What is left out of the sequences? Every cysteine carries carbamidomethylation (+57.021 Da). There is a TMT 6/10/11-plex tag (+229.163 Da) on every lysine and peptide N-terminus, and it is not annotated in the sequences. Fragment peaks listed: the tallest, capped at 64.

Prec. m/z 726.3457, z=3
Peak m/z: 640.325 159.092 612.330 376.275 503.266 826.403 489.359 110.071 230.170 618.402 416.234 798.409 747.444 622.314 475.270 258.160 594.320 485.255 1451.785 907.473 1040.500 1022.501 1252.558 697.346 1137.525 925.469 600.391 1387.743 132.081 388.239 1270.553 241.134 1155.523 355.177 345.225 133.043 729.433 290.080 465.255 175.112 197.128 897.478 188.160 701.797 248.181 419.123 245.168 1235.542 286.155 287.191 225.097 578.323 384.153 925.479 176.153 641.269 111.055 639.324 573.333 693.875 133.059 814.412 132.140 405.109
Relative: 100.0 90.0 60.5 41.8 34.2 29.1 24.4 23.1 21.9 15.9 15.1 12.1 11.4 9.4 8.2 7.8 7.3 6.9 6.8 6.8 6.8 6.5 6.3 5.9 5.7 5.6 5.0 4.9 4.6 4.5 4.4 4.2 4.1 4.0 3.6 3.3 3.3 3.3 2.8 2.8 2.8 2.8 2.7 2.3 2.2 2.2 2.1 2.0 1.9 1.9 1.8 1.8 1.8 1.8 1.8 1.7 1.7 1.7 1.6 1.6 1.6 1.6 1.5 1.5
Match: GESHWVDDDCEEIK, probability 0.99
Chemical formula: C87[13C]8H143N21[15N]2O33S | Monoisotopic mass: 2176.0148 Da | Intensity explained: 88% | Bond coverage: 13 of 13 | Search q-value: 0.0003 | From protein: Autotaxin (ENPP2, Q13822) | Protein positions: 140-153 | Order not fixed by the main ion series: none
Peak annotations: b_4 (640.325), Imm-W (159.092), a_4 (612.330), y_1 (376.275), b_3 (503.266), b_5 (826.403), y_2 (489.359), Imm-H (110.071), intact tag (230.170), y_3 (618.402), b_2 (416.234), a_5 (798.409), y_4 (747.444), b_4-18 (622.314), a_3 (475.270), internal-WV-28 (258.160), b_3-18 (485.255), y_5 (907.473), b_7 (1040.500), y_6 (1022.501), y_8 (1252.558), y_7 (1137.525), b_6 (925.469), y_3-18 (600.391), a_2 (388.239), b_9 (1270.553), b_8 (1155.523), Imm-C(cam) (133.043), y_4-18 (729.433), internal-CE (290.080), a_6 (897.478), internal-CEE (419.123), internal-WV (286.155), b_1 (287.191), internal-SH (225.097), internal-DCE (405.109)

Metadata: This sample is of Homo sapiens origin. Conditions of this sample: material: secretome (cell culture supernatant). Protein cleavage by trypsin. The mass spectrometer was Q Exactive.